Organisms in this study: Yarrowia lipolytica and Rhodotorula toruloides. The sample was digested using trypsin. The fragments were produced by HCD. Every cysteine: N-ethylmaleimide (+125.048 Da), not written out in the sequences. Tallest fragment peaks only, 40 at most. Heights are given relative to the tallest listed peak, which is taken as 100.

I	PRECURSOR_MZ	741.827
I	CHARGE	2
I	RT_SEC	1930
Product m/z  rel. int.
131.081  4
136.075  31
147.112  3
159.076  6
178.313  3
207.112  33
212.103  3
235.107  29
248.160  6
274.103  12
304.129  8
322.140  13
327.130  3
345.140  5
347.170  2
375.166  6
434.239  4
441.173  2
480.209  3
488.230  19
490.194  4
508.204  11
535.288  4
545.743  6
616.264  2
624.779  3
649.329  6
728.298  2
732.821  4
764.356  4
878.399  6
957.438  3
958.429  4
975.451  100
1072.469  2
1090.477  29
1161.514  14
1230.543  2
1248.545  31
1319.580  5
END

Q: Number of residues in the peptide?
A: It contains 13 residues.

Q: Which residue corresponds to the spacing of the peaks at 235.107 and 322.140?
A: Gap 87.033: serine (S), residue mass 87.032.

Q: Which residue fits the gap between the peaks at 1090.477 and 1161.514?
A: The interval measures 71.037 and matches alanine (A), residue mass 71.037.

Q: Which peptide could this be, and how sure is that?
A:
1. YASADPNDNTWTK (confidence 99%)

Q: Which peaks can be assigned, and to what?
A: 147.112 = y1 +K, 248.160 = y2 +T, 434.239 = y3 +W, 535.288 = y4 +T, 649.329 = y5 +N, 764.356 = y6 +D, 878.399 = y7 +N, 975.451 = y8 +P, 488.230 = y8++, 1090.477 = y9 +D, 545.743 = y9++, 1161.514 = y10 +A, 1248.545 = y11 +S, 624.779 = y11++, 1319.580 = y12 +A, 235.107 = b2 +YA, 322.140 = b3 +S, 508.204 = b5 +AD, 957.438 = y8-H2O, 958.429 = y8-NH3, 1072.469 = y9-H2O, 1230.543 = y11-H2O, 616.264 = y11-NH3++, 304.129 = b3-H2O, 375.166 = b4-H2O, 490.194 = b5-H2O, 207.112 = a2, 480.209 = a5, 732.821 = p-H2O++, 131.081 = internal-AS-CO, 159.076 = internal-AS, 212.103 = internal-PN, 274.103 = internal-SAD, 327.130 = internal-DPN, 345.140 = internal-ASAD, 441.173 = internal-PNDN, 728.298 = internal-PNDNTW, 136.075 = Y immonium

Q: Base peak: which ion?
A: Identity of m/z 975.451: y8 - the last 8 residues (PNDNTWTK), charge 1+.

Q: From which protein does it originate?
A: WD40-repeat-containing domain protein (AAT19DRAFT_14495, A0A2T0A7Y7, Rhodotorula toruloides), residues 583 to 595 (shared; other genes: 2).